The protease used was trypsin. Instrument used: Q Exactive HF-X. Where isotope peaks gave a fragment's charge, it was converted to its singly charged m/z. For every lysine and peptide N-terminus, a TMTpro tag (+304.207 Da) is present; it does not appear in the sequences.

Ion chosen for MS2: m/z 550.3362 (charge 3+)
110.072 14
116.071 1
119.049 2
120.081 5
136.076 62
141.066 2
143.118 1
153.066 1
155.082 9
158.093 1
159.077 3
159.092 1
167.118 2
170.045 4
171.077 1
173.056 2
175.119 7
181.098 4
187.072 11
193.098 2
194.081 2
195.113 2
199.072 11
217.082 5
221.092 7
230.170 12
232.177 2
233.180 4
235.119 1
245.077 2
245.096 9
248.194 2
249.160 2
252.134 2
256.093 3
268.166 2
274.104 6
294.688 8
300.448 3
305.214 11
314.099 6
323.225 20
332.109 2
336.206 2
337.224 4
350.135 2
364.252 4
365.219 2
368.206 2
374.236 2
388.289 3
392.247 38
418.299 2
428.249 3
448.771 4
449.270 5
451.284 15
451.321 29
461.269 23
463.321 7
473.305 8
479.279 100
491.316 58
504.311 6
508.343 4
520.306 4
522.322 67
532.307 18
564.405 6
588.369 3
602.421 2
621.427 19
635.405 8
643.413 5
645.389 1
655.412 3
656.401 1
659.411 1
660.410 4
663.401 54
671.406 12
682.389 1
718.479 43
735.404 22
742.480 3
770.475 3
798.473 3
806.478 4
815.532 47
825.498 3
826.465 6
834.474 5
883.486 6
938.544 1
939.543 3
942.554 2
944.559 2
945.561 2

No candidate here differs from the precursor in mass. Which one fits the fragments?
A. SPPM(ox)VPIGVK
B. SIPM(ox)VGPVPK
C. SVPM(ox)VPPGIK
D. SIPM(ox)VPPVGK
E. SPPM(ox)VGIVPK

C fits best. Matched b and y fragment ions: 2 for A, 2 for B, 10 for C, 3 for D and 2 for E.

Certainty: very high
What each peak is: 252.134 (PPG internal) | 268.166 (PGI internal) | 305.214 (tag ion) | 364.252 (a1+) | 365.219 (PPGI internal) | 392.247 (b1+) | 451.321 (y1+) | 463.321 (a2+) | 473.305 (b2-H2O+) | 491.316 (b2+) | 564.405 (y2+) | 588.369 (b3+) | 621.427 (y3+) | 671.406 (b4-CH4SO+) | 718.479 (y4+) | 735.404 (b4+) | 770.475 (b5-CH4SO+) | 806.478 (a5+) | 815.532 (y5+) | 834.474 (b5+)